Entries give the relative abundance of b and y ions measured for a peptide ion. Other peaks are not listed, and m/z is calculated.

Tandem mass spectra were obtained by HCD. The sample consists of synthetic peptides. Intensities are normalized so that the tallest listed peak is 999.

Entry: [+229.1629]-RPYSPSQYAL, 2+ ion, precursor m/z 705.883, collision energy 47
386.271	999 <b1+>
132.102	569 <y1+>
917.504	519 <b6+>
459.256	480 <b6++>
523.285	410 <b7++>
203.139	280 <y2+>
1045.563	210 <b7+>
733.419	160 <b4+>
646.387	150 <b3+>
415.740	140 <b5++>
483.324	50 <b2+>

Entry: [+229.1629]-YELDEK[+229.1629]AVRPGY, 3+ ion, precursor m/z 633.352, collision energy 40
750.387	999 <b4+>
574.835	909 <y8++>
336.155	729 <y3+>
654.366	649 <b7++>
522.276	609 <b2+>
618.847	509 <b6++>
703.900	490 <b8++>
393.234	360 <b1+>
510.314	250 <y7++>
635.360	220 <b3+>
879.430	170 <b5+>
662.362	160 <y6+>
753.412	160 <y11++>
688.890	150 <y10++>
492.257	120 <y4+>
591.325	100 <y5+>
632.348	80 <y9++>
239.103	60 <y2+>
182.081	50 <y1+>

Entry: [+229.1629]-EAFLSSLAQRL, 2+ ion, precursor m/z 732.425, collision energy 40
359.213	999 <b1+>
577.318	979 <b3+>
430.250	749 <b2+>
864.466	519 <b6+>
690.402	420 <b4+>
777.434	380 <b5+>
774.447	350 <y7+>
1105.636	320 <y10+>
487.299	240 <y4+>
887.531	170 <y8+>
1048.588	170 <b8+>
977.551	160 <b7+>
666.877	150 <b10++>
1034.599	140 <y9+>
288.203	130 <y2+>
687.415	110 <y6+>
600.383	100 <y5+>
1176.646	90 <b9+>
416.262	60 <y3+>
132.102	30 <y1+>

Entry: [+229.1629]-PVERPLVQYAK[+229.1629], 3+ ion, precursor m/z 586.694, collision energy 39
447.313	999 <y2+>
610.376	839 <y3+>
376.276	799 <y1+>
738.435	559 <y4+>
426.291	460 <b2+>
602.374	360 <y8++>
356.221	350 <b4++>
555.334	350 <b3+>
1047.640	350 <y7+>
574.853	330 <b8++>
837.503	210 <y5+>
656.385	180 <b9++>
691.903	170 <b10++>
716.430	120 <y10++>
510.824	80 <b7++>
666.896	80 <y9++>
524.324	70 <y7++>
711.435	70 <b4+>
461.290	60 <b6++>
950.587	50 <y6+>
1148.699	40 <b8+>
404.748	30 <b5++>

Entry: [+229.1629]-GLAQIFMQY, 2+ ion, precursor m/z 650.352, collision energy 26
859.524	999 <b6+>
712.456	939 <b5+>
990.564	539 <b7+>
599.371	420 <b4+>
310.140	170 <y2+>
441.180	70 <y3+>
1118.623	60 <b8+>
471.313	50 <b3+>
182.081	40 <y1+>
400.276	10 <b2+>
588.249	10 <y4+>

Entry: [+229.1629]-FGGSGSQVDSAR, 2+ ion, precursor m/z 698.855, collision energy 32
333.188	999 <y3+>
1064.521	615 <b9+>
175.119	307 <y1+>
1020.470	307 <y11+>
377.239	230 <b1+>
850.426	230 <b7+>
722.367	77 <b6+>
949.494	77 <b8+>
1222.590	77 <b11+>

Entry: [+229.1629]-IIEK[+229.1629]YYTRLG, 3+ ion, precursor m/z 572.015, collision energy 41
471.823	999 <b4++>
343.254	879 <b1+>
553.355	769 <b5++>
686.395	480 <y9++>
456.338	410 <b2+>
585.381	400 <b3+>
685.410	360 <b7++>
772.399	350 <y6+>
634.886	300 <b6++>
609.336	280 <y5+>
446.272	260 <y4+>
565.332	170 <y7++>
763.461	150 <b8++>
189.123	120 <y2+>
345.224	120 <y3+>
629.853	110 <y8++>
1258.699	100 <y8+>
1371.783	60 <y9+>

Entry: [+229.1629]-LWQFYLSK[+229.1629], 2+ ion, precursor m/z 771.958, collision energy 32
343.254	999 <b1+>
657.392	509 <b3+>
463.308	460 <y2+>
739.455	450 <y4+>
529.334	430 <b2+>
886.524	420 <y5+>
1200.661	420 <y7+>
804.461	330 <b4+>
576.392	310 <y3+>
376.276	300 <y1+>
1014.582	280 <y6+>
967.524	220 <b5+>
1080.608	140 <b6+>
1167.640	80 <b7+>